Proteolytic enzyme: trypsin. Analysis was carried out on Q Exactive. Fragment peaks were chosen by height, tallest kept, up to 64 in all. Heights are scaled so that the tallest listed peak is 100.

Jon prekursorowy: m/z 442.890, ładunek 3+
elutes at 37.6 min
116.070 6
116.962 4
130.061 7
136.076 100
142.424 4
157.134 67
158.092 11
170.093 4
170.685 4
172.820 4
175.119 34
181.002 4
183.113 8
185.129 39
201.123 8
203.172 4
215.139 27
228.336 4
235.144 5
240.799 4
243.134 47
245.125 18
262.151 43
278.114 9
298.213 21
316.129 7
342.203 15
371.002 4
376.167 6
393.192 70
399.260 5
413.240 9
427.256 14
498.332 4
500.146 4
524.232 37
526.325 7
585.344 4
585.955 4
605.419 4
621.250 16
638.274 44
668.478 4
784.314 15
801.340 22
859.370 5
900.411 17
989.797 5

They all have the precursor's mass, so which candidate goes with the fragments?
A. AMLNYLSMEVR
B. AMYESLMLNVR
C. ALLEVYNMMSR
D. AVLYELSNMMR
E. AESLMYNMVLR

C

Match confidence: 99%
Ions assigned: 136.08 imm(Y), 157.13 a2, 158.09 y1-NH3, 175.12 y1, 185.13 b2, 215.14 internal LE-CO, 243.13 internal LE, 245.13 y2-NH3, 262.15 y2, 278.11 internal YN, 298.21 b3, 342.20 internal LEV, 376.17 y3-NH3, 393.19 y3, 399.26 a4, 427.26 b4, 498.33 a5, 524.23 y4, 526.33 b5, 621.25 y5-NH3, 638.27 y5, 784.31 y6-NH3, 801.34 y6, 900.41 y7